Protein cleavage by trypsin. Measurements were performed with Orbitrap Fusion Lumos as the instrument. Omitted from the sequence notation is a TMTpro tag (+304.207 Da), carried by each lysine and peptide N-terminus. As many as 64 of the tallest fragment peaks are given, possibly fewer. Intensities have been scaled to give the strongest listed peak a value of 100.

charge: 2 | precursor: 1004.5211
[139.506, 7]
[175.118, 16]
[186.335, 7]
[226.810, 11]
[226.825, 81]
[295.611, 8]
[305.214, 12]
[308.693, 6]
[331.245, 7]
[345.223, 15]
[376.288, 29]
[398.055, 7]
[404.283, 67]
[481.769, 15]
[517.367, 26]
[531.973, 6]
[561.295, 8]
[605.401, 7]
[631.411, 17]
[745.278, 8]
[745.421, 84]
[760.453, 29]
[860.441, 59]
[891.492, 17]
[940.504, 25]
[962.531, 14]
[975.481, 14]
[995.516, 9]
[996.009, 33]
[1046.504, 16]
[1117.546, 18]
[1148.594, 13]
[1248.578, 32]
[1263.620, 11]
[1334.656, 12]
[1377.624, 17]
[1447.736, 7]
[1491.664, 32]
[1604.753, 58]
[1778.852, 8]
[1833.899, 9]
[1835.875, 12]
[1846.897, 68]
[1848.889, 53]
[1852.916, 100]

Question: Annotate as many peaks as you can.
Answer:
175.118 → y1
305.214 → tag ion
345.223 → y3
376.288 → a1
404.283 → b1
517.367 → b2
561.295 → y5
631.411 → b3
745.421 → y7
760.453 → b4
860.441 → y8
891.492 → b5
962.531 → b6
975.481 → y9
995.516 → prec-H2O 2+
996.009 → prec-NH3 2+
1046.504 → y10
1117.546 → y11
1148.594 → b8
1248.578 → y12
1263.620 → b9
1334.656 → b10
1377.624 → y13
1447.736 → b11
1491.664 → y14
1604.753 → y15
1833.899 → b15

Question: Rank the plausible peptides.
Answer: VLNEMAADDALSEAVR, very strong

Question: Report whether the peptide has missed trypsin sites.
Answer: Zero.

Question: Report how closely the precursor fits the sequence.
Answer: The calculated m/z comes out at 1004.5206, for an error of +0.4 ppm.

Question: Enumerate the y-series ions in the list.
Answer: y1, y3, y5, y7, y8, y9, y10, y11, y12, y13, y14 and y15.

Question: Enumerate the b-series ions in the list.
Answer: b1, b2, b3, b4, b5, b6, b8, b9, b10, b11 and b15.